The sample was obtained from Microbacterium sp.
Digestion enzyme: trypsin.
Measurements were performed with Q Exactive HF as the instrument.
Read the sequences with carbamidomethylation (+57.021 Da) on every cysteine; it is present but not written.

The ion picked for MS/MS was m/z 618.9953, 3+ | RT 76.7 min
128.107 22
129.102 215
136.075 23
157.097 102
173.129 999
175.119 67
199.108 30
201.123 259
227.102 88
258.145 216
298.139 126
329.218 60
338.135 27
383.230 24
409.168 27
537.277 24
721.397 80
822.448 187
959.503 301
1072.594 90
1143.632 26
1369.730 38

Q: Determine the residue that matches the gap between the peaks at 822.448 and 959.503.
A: A residue mass of 137.059, that of histidine (H), matches the observed gap of 137.055.

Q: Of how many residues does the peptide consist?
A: It has 17 residues.

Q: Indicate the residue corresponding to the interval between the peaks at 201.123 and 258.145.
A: The residue matching the gap of 57.022 is glycine (G), residue mass 57.021.

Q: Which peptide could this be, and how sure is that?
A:
  SLGVEPEAIHTALQSFR - firm

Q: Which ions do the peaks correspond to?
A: 173.129: a2, 959.503: y8, 201.123: b2, 258.145: b3, 129.102: GV-CO internal, 822.448: y7, 298.139: PEA internal, 157.097: GV internal, 1072.594: y9, 227.102: EP internal, 721.397: y6, 175.119: y1, 1369.730: y12, 199.108: EP-CO internal, 1143.632: y10, 537.277: y4

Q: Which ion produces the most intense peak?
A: m/z 173.129 is assigned as a2, that is, the first 2 residues (SL), charge 1+, minus CO.